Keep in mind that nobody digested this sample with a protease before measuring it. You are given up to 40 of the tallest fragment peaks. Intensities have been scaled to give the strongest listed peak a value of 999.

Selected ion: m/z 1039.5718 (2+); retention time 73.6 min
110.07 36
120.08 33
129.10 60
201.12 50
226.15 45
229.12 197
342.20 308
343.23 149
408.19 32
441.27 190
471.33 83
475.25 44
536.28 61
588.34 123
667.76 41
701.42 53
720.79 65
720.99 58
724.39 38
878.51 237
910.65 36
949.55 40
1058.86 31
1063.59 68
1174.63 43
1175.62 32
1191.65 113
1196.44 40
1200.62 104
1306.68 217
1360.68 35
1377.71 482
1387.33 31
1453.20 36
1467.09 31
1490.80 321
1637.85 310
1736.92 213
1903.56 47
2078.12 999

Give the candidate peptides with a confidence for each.
DLIVFLADQNAPYFKPKV (0.99)

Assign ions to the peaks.
immonium F (120.08), a2 (201.12), internal KP (226.15), b2 (229.12), b3 (342.20), y3 (343.23), internal PYF (408.19), b4 (441.27), y4 (471.33), internal PYFK (536.28), b5 (588.34), b6 (701.42), y7 (878.51), y8 (949.55), y9 (1063.59), y10-NH3 (1174.63), y10 (1191.65), b11 (1200.62), y11 (1306.68), y12-NH3 (1360.68), y12 (1377.71), y13 (1490.80), y14 (1637.85), y15 (1736.92), parent (2078.12)

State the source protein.
Integrin alpha FG-GAP repeat containing 1 (ITFG1, Q2TBX9), residues 72 to 89.

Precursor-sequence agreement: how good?
Calc. m/z 1039.5697, error +2.0 ppm.